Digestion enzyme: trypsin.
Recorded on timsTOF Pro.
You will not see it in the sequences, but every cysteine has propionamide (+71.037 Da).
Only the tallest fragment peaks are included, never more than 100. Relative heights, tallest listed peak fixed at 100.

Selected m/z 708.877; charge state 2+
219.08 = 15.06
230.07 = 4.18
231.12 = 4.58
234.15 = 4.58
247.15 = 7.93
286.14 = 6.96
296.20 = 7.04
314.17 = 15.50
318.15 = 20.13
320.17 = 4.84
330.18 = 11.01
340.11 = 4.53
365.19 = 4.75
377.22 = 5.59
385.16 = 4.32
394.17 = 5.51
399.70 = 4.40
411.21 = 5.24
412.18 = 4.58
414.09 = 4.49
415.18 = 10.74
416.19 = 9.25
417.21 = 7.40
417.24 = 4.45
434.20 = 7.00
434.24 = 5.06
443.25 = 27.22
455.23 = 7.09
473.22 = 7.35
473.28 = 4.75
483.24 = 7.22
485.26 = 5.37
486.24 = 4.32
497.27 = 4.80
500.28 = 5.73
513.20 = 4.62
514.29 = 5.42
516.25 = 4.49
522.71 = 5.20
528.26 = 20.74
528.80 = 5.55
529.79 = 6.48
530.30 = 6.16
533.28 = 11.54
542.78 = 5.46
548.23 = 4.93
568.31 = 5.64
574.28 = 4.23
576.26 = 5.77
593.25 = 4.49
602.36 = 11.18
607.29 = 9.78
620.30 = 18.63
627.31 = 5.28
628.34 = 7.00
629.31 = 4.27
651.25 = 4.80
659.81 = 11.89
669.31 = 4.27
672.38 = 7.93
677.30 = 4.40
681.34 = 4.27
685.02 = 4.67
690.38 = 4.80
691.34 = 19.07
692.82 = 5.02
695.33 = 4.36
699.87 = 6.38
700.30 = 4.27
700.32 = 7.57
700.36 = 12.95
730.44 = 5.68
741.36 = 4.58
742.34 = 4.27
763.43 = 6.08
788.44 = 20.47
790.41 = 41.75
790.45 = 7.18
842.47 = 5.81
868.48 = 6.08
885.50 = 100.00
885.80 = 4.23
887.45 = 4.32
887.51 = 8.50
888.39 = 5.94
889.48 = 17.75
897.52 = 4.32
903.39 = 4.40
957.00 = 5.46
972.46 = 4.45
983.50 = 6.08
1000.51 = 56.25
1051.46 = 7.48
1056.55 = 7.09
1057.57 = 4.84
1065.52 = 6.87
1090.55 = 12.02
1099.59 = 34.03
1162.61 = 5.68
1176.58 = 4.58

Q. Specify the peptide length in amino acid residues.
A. Peptide length = 14 residues.

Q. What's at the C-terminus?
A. Residue: arginine (R).

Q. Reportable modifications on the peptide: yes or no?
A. None.

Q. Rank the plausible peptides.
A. DGIELVVASVGDSR
Confidence: confident

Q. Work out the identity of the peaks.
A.
ion	m/z
b3	286.14
y4-H2O	416.19
y4	434.20
y5-NH3	516.25
b5	528.26
y5	533.28
y6	620.30
y7	691.34
prec-H2O²⁺	699.87
prec-NH3²⁺	700.36
y8	790.41
y9	889.48

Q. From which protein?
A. Protein phosphatase Mn(2+)-dependent 1K (PPM1K, Q8N3J5), residues 197 to 210.

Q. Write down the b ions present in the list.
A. b3 and b5.